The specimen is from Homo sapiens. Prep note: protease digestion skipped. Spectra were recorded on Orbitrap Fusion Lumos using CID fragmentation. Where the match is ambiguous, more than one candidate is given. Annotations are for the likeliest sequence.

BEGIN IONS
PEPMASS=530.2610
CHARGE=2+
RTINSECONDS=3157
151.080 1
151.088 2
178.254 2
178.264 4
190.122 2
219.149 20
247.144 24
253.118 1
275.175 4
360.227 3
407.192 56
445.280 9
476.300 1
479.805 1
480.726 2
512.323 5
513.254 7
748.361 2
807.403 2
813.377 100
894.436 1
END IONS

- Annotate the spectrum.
  253.118 [y2], 813.377 [y7], 407.192 [y7 2+], 480.726 [y8 2+], 247.144 [b2], 807.403 [b7], 894.436 [b8], 219.149 [a2]

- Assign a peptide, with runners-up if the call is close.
  VFPDKGYSF (firm)

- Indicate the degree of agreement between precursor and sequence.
  That is an error of +0.1 ppm, since the calculated m/z is 530.2609.